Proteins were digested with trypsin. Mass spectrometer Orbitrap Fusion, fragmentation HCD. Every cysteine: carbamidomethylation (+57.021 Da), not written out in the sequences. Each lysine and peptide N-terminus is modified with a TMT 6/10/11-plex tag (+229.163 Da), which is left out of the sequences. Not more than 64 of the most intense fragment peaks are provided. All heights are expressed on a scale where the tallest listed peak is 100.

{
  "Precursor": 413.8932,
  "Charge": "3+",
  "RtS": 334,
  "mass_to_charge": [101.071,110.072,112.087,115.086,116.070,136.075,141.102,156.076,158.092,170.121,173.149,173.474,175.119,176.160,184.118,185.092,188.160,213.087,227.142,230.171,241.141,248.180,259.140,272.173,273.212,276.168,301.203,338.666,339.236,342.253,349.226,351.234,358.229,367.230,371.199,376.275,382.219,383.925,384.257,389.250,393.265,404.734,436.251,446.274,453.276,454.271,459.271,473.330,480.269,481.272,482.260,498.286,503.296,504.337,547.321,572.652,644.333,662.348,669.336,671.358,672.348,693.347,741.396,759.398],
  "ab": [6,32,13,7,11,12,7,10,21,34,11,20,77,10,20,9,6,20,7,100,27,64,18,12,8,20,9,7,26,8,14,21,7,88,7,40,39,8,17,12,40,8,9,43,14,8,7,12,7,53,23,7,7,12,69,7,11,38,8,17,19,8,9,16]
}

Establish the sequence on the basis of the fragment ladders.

Precursor at m/z 413.8932 and 3+, hence neutral mass 1238.658 Da.

y fragments, read from the C-terminus, starting with one water and one proton (19.018):
y1 175.119: +156.101 = R
y2 276.168: +101.049 = T
y3 389.250: +113.082 = L/I
y4 446.274: +57.024 = G
y5 547.321: +101.047 = T
y6 662.348: +115.027 = D
y7 759.398: +97.050 = P
Taking the last y ion from MH+ leaves 480.27 = a gap that fits H + N, after taking off the terminal +229.16 (order open)

Starting from a proton (1.007), the b series reads from the N-terminus:
b1 367.230: +366.223 = H with the terminal +229.16
b2 481.272: +114.042 = N
b4 693.347: +212.075 = a gap that fits D + P (order open)

The match is HNPDTGITR (calculated mass 1238.657 Da). The mass differences alone cannot distinguish L from I.

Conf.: 99%
Peak assignments:
m/z 230.171: tag ion
m/z 367.230: b1
m/z 175.119: y1
m/z 547.321: y5
m/z 481.272: b2
m/z 446.274: y4
m/z 662.348: y6
m/z 110.072: Imm-H
m/z 241.141: b2 2+
m/z 339.236: a1
m/z 158.092: y1-NH3
m/z 213.087: int PD
m/z 276.168: y2
m/z 184.118: b1 2+
m/z 259.140: y2-NH3
m/z 759.398: y7
m/z 453.276: a2
m/z 112.087: Imm-R-NH3
m/z 389.250: y3
m/z 644.333: y6-H2O
m/z 185.092: int PD-CO
m/z 741.396: y7-H2O
m/z 693.347: b4
m/z 338.666: b4-NH3 2+
m/z 371.199: y7-H2O 2+